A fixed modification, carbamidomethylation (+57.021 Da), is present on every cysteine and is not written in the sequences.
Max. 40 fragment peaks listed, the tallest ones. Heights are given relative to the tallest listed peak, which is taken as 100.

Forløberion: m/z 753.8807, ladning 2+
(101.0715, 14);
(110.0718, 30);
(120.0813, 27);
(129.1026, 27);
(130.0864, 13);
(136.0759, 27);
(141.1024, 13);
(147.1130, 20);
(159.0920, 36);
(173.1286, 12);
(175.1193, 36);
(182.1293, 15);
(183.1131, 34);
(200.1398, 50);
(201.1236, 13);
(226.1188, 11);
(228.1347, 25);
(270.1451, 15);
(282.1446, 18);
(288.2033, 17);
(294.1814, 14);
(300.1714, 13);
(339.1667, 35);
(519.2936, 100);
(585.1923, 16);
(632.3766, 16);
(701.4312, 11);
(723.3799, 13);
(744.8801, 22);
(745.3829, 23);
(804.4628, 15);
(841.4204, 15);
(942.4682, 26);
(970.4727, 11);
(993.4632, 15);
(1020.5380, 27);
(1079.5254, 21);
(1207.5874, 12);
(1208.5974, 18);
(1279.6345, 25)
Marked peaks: 147.1130 (y1), 294.1814 (y2), 519.2936 (y5), 632.3766 (y6), 804.4628 (y8), 1020.5380 (y10), 1208.5974 (y12), 1279.6345 (y13), 228.1347 (b2), 129.1026 (y1-H2O), 130.0864 (y1-NH3), 282.1446 (b3-NH3), 339.1667 (b4-NH3), 970.4727 (b10-H2O), 101.0715 (a1), 200.1398 (a2), 744.8801 (precursor-H2O(2+)), 226.1188 (int(PGA)), 120.0813 (F immonium), 745.3829 (precursor-H2O(2+) M+1)
First choice: QVAGMSETALPGAFK (prob. 90%)
Mods: none
Chemical formula: C66H107N17O21S
Error: -5.3 ppm
Cleavages seen: 8 of 14
Protein match: Myosin-9 (MYH9, P35579)
Protein's organism: Homo sapiens
Precursor neutral mass: 1505.747 Da
Residues the ladder does not order: Q1-V2, G4-M5, S6-E7, T8-A9, P11-A13

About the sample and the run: Sample from Homo sapiens. The method of fragmentation was HCD.